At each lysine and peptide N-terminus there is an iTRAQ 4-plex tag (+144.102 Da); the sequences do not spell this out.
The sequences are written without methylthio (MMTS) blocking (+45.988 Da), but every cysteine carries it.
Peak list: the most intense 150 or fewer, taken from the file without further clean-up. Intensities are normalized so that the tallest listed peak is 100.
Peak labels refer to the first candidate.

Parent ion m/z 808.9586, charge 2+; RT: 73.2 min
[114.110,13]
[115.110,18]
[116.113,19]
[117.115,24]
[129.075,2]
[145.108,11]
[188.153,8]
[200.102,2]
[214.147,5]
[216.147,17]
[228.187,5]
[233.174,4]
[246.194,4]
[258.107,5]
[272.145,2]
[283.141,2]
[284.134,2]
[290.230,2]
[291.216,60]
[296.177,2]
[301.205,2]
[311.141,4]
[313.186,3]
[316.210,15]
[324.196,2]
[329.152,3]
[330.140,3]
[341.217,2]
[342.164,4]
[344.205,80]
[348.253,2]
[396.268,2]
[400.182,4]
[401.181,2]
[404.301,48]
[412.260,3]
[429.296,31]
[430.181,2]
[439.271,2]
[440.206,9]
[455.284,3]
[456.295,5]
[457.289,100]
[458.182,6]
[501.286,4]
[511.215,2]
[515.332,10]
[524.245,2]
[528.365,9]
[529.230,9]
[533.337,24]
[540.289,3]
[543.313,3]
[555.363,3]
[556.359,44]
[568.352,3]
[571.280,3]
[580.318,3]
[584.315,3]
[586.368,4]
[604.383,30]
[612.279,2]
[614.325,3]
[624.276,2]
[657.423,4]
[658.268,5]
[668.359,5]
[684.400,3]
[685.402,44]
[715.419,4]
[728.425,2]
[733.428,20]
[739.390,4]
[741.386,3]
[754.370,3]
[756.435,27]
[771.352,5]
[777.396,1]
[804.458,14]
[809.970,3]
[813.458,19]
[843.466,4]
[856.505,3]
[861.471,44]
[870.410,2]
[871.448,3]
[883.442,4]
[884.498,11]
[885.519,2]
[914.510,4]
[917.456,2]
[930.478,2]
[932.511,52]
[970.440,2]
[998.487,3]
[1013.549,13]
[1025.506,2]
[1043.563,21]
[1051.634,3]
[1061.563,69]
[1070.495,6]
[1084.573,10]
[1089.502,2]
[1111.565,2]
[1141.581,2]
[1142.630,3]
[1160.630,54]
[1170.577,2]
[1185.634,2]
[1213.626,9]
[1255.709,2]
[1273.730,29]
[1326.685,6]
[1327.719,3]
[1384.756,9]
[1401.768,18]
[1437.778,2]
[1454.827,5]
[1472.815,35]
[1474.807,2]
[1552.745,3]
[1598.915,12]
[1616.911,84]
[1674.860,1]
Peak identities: 291.22 [y1 +K]; 404.30 [y2 +I]; 533.34 [y3 +E]; 604.38 [y4 +A]; 733.43 [y5 +E]; 804.46 [y6 +A]; 861.47 [y7 +G]; 932.51 [y8 +A]; 1061.56 [y9 +E]; 1160.63 [y10 +V]; 1273.73 [y11 +L]; 1401.77 [y12 +Q]; 216.15 [b1 +A]; 344.21 [b2 +Q]; 457.29 [b3 +L]; 556.36 [b4 +V]; 685.40 [b5 +E]; 756.44 [b6 +A]; 813.46 [b7 +G]; 884.50 [b8 +A]; 1013.55 [b9 +E]; 1084.57 [b10 +A]; 1213.63 [b11 +E]; 1326.69 [b12 +I]; 515.33 [y3-H2O]; 586.37 [y4-H2O]; 715.42 [y5-H2O]; 843.47 [y7-H2O]; 914.51 [y8-H2O]; 1043.56 [y9-H2O]; 1142.63 [y10-H2O]; 1255.71 [y11-H2O]; 1384.76 [y12-NH3]; 439.27 [b3-H2O]; 188.15 [a1]; 316.21 [a2]; 429.30 [a3]; 528.37 [a4]; 856.51 [a8]; 1616.91 [precursor]; 200.10 [internal AGA]; 258.11 [internal EAG]; 341.22 [internal QLV]; 145.11 [whole tag]; 114.11 [reporter]; 115.11 [reporter]; 116.11 [reporter]; 117.12 [reporter]
Sequence: AQLVEAGAEAEIK, probability 99%
Modified residues: only the fixed ones | Bond coverage: 12 of 12 | Protein match: Large ribosomal subunit protein bL12 (rplL, B5ELX1) | Measured neutral mass: 1615.903 Da | Stretches of unproven order: none

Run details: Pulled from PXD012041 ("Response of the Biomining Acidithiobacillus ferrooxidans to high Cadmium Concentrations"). The sample was taken from Acidithiobacillus ferrooxidans ATCC 53993. The study asks how the biomining acidophile Acidithiobacillus ferrooxidans ATCC 53993 copes with high cadmium concentrations. Cells grown without cadmium, cells adapted to 100 mM CdSO4 and cells given a 60 min shock in 75 mM CdSO4 were compared by iTRAQ 4-plex quantitative proteomics. The three labelled samples were pooled into one mix, which was injected three times as technical replicates. Cells washed, sonicated; proteins precipitated, reduced (TCEP), alkylated (MMTS), trypsin-digested, iTRAQ 4-plex labelled (114 control, 115 adapted 100 mM CdSO4, 116 75 mM CdSO4 shock), pooled; nanoLC C18 250 min gradient, TripleTOF 5600 IDA. The sample: strain: ATCC 53993; material: cells; itraq mix: control (114), adapted to 100 mM CdSO4 (115), 60 min shock in 75 mM CdSO4 (116). The peptides come from proteins digested with trypsin. The spectra were recorded on TripleTOF 5600.